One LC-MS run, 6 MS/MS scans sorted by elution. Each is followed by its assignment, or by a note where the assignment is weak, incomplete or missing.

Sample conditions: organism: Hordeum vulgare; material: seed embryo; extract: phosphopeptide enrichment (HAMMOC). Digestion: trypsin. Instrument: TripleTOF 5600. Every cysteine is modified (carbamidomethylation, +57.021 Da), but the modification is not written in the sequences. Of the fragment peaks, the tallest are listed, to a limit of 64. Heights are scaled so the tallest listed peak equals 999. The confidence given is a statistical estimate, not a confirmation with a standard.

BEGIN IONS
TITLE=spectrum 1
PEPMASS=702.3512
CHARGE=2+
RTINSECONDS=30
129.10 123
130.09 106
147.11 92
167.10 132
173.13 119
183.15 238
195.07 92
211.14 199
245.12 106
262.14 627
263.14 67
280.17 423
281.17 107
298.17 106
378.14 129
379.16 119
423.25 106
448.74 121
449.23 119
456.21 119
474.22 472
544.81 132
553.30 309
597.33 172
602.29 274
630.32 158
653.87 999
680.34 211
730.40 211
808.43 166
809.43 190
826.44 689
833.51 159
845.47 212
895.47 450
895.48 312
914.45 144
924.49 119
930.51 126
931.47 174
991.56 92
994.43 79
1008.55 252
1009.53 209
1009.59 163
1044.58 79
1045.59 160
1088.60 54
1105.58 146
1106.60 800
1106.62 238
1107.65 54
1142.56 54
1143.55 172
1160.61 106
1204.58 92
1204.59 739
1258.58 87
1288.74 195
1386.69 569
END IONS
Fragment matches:
147.11,y(1) +K
262.14,y(2) +D
474.22,y(4) +PD
630.32,y(5) +R
826.44,y(7) +PV
602.29,y(10)++ +PLS[Phospho]
298.17,b(3) +LSP
1142.56,b(10)
129.10,y(1)-H2O
456.21,y(4)-H2O
808.43,y(7)-H2O
895.47,y(8)-H3PO4
1008.55,y(9)-H3PO4
1105.58,y(10)-H3PO4
553.30,y(10)-H3PO4++
1009.53,b(9)-H2O
1044.58,b(10)-H3PO4
173.13,a(2)
378.14,internal PLS[Phospho]
Best candidate: LSPLS[Phospho]PVRPDDK, probability 0.99
Mods: phosphorylation on S5 | Intensity explained: 34% | Backbone bonds with an ion: 7 of 11 | Measured neutral mass: 1402.688 Da | Residues the ladder does not order: L1-S2, L4-S5, P6-V7, P9-D10

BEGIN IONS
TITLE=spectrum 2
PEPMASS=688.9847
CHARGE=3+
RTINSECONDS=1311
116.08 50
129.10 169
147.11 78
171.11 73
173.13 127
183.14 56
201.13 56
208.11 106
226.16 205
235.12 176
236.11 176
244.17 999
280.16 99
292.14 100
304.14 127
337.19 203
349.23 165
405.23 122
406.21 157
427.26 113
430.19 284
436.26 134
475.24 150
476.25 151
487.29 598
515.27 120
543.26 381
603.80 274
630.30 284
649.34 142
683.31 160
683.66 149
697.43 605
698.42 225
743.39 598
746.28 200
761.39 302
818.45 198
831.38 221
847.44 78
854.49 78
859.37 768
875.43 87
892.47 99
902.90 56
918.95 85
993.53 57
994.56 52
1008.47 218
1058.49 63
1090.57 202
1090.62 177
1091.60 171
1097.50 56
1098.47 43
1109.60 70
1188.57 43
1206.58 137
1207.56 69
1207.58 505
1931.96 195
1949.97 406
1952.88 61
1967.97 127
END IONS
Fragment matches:
147.11,y(1) +K
244.17,y(2) +P
487.29,y(5) +GSV
697.43,y(7) +PI
1008.47,y(10) +GSS[Phospho]
1206.58,y(12) +PT
603.80,y(12)++
201.13,b(2) +LS
746.28,b(7)
859.37,b(8) +I
430.19,b(8)++
129.10,y(1)-H2O
1188.57,y(12)-H2O
761.39,b(8)-H3PO4
173.13,a(2)
831.38,a(8)
683.31,precursor-NH3+++
292.14,internal PHG
405.23,internal PHGI
Best candidate: LSSS[Phospho]PHGIPTGSS[Phospho]PIGSVPK, probability 0.55; alternatively LSS[Phospho]SPHGIPTGSS[Phospho]PIGSVPK, probability 0.15; alternatively LSSS[Phospho]PHGIPTGS[Phospho]SPIGSVPK, probability 0.10
Measured neutral mass: 2063.932 Da

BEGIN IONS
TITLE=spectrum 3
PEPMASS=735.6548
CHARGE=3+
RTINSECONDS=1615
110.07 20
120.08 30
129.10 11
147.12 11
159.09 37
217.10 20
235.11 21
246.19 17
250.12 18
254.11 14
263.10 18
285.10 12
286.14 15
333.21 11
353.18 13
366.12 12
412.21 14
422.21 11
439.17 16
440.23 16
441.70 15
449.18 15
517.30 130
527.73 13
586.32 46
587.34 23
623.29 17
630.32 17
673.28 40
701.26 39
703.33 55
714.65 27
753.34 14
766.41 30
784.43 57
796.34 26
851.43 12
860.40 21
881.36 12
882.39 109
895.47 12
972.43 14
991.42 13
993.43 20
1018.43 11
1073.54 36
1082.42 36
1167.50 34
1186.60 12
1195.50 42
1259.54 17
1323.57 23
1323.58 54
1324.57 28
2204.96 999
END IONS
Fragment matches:
333.21,y(3) +SVK
517.30,y(5) +PS
882.39,y(8) +PTS[Phospho]
441.70,y(8)++
263.10,b(2) +FD
449.18,b(3) +W
701.26,b(5) +DH
1082.42,b(8) +PM[Oxidation]H
1195.50,b(9) +L
1323.57,b(10) +Q
129.10,y(1)-H2O
586.32,y(6)-H3PO4
784.43,y(8)-H3PO4
993.43,y(9)-NH3
881.36,b(7)-CH4SO
235.11,a(2)
1167.50,a(9)
2204.96,precursor
439.17,internal WDH
623.29,internal PM[Oxidation]HLQ
110.07,Imm-H
120.08,Imm-F
159.09,Imm-W
1324.57,b(10) isotope
Best candidate: FDWDHPM[Oxidation]HLQPTS[Phospho]PSSVK, probability 0.95
Mods: oxidation on M7 and phosphorylation on S13 | Intensity explained: 74% | Backbone bonds with an ion: 8 of 17 | Measured neutral mass: 2203.943 Da | Residues the ladder does not order: F1-D2, D4-H5, P6-H8, P11-S13, P14-S15, S16-K18

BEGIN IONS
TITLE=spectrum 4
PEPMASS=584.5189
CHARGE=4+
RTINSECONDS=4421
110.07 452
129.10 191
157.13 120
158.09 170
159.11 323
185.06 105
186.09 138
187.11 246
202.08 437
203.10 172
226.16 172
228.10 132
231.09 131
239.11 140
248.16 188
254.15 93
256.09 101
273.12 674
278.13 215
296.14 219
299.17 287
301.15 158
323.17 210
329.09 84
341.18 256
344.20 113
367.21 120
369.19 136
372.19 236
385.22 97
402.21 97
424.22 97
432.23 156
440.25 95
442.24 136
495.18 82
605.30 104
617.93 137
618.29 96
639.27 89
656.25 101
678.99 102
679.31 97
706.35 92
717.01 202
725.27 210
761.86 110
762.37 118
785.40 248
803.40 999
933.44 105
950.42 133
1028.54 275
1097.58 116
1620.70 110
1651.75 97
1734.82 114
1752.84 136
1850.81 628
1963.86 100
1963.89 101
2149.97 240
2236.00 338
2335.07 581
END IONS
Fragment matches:
248.16,y(2) +TK
385.22,y(3) +H
442.24,y(4) +G
605.30,y(5) +Y
706.35,y(6) +T
803.40,y(7) +P
402.21,y(7)++
1028.54,y(9) +PK
1620.70,y(14)
1850.81,y(16) +TE
1963.86,y(17) +I
2236.00,y(20) +SNA
187.11,b(2) +VS
301.15,b(3) +N
372.19,b(4) +A
129.10,y(1)-H2O
367.21,y(3)-H2O
424.22,y(4)-H2O
785.40,y(7)-H2O
1097.58,y(10)-H3PO4
761.86,y(14)-H3PO4++
1651.75,y(15)-H3PO4
1752.84,y(16)-H3PO4
933.44,y(17)-H3PO4++
159.11,a(2)
202.08,internal SN
226.16,internal PK
239.11,internal HT
273.12,internal SNA
296.14,internal GHT
299.17,internal NAI
110.07,Imm-H
Best candidate: VSNAITEGCAHS[Phospho]PKPTYGHTK, probability 0.99
Mods: phosphorylation on S12 | Intensity explained: 62% | Backbone bonds with an ion: 13 of 20 | Measured neutral mass: 2334.046 Da | Residues the ladder does not order: T6-E7, G8-S12, P13-K14, T20-K21

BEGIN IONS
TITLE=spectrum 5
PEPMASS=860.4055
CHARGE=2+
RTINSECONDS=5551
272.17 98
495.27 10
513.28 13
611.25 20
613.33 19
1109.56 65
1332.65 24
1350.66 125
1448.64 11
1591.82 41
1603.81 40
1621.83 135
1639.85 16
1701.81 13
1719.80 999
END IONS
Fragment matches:
272.17,y(2) +PR
611.25,y(5) +AST[Phospho]
613.33,b(5)
1109.56,b(11)
1448.64,b(14) +AST[Phospho]
513.28,y(5)-H3PO4
1350.66,b(14)-H3PO4
1719.80,precursor
Best candidate: RVEVEAPAAADAST[Phospho]PR, probability 0.55; alternatively RVEVEAPAAADAS[Phospho]TPR, probability 0.05
Measured neutral mass: 1718.796 Da

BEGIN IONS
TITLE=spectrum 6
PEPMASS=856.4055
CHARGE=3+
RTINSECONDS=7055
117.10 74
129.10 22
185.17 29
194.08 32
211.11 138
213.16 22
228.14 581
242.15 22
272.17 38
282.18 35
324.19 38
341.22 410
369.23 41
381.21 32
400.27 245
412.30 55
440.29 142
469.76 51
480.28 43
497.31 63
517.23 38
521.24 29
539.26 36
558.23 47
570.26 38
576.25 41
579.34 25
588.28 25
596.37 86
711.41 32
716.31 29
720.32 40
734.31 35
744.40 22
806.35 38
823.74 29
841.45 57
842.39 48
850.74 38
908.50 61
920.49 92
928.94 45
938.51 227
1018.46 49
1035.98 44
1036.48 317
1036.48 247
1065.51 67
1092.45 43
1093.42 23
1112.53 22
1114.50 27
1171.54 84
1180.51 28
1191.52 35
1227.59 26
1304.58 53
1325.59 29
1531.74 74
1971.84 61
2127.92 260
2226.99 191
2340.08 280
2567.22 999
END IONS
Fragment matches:
400.27,y(3) +PRK
842.39,y(7)
1036.48,y(9) +PP
576.25,y(10)++ +D
1325.59,y(12) +SS
806.35,y(16)++
1971.84,y(20)
2127.92,y(22) +GV
2226.99,y(23) +V
2340.08,y(24) +L
228.14,b(2) +VQ
341.22,b(3) +L
440.29,b(4) +V
497.31,b(5) +G
596.37,b(6) +V
711.41,b(7) +D
1531.74,b(17)
744.40,y(7)-H3PO4
841.45,y(8)-H3PO4
1018.46,y(9)-H2O
469.76,y(9)-H3PO4++
1227.59,y(12)-H3PO4
211.11,b(2)-NH3
324.19,b(3)-NH3
480.28,b(5)-NH3
579.34,b(6)-NH3
938.51,b(10)-H2O
823.74,precursor-H3PO4+++
850.74,precursor-NH3+++
2567.22,precursor
213.16,internal LV
242.15,internal QL
Best candidate: VQLVGVDSSAAGSASSDPPSSST[Phospho]PRK, probability 0.60; alternatively VQLVGVDSSAAGSASSDPPSSS[Phospho]TPRK, probability 0.10; alternatively VQLVGVDSSAAGSASSDPPS[Phospho]SSTPRK, probability 0.10; alternatively VQLVGVDSSAAGSASSDPPSS[Phospho]STPRK, probability 0.10
Measured neutral mass: 2566.195 Da